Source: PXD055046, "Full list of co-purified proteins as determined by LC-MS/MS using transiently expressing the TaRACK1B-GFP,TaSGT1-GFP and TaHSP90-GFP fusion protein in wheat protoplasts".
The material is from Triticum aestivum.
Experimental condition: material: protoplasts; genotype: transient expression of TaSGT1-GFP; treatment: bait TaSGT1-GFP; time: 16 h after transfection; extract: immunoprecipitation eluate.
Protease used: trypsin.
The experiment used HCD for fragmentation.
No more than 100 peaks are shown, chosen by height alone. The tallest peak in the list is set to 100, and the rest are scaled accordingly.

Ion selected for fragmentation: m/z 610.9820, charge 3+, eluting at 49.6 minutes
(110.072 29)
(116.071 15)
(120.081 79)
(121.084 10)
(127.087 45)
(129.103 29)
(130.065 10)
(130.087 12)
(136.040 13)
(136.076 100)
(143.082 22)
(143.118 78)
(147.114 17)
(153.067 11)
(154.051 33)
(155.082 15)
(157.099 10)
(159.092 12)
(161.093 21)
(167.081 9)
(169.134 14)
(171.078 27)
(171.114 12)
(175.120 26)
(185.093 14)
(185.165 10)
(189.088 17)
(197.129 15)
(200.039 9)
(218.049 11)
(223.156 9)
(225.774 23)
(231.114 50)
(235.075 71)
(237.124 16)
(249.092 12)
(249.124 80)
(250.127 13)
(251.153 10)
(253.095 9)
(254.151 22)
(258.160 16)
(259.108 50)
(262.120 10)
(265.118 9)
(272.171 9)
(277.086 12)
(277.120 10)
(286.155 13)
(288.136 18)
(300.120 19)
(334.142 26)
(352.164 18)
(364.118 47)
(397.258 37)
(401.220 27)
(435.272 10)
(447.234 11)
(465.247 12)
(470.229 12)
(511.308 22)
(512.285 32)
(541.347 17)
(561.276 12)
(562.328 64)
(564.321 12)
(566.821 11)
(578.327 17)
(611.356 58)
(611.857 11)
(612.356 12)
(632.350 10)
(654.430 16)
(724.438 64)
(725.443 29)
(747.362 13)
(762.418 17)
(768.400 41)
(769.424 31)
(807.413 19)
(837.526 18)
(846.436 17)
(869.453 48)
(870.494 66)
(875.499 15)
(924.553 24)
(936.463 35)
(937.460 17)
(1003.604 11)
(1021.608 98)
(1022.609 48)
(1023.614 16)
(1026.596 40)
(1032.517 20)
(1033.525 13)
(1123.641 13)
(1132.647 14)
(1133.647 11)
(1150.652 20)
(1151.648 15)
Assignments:
| m/z | ion |
|---|---|
| 110.072 | immonium H |
| 120.081 | immonium F |
| 121.084 | immonium F M+1 |
| 129.103 | y1-18 |
| 130.087 | y1-17 |
| 147.114 | y1 |
| 249.124 | a2 |
| 250.127 | a2 M+1 |
| 259.108 | b2-18 |
| 277.120 | b2 |
| 334.142 | b3 |
| 352.164 | int. VDH |
| 364.118 | int. SM(ox)E |
| 397.258 | y3 |
| 465.247 | int. LVDH |
| 511.308 | y9^2+ |
| 512.285 | y4 |
| 566.821 | y10-18^2+ |
| 724.438 | y6 |
| 725.443 | y6 M+1 |
| 837.526 | y7 |
| 924.553 | y8 |
| 1003.604 | y9-18 |
| 1021.608 | y9 |
| 1022.609 | y9 M+1 |
| 1023.614 | y9 M+2 |
| 1132.647 | y10-18 |
| 1133.647 | y10-18 M+1 |
| 1150.652 | y10 |
| 1151.648 | y10 M+1 |
Hits:
1. EFGISM(ox)EPSILVDHIK | confident
Modified residues: oxidation on M6
Precursor error: +0.5 ppm
Share of listed intensity explained: 36%
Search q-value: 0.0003
Residues whose order the peaks leave open: E1-F2, I4-M6, L11-V12, H14-I15
Probable second peptide in the scan: VPGVTDLGLVPR/2 at m/z 611.86, with y1 175.120, b2 197.129, b3 254.151, y2 272.171, y5 541.347, y6 654.430, y10 1026.596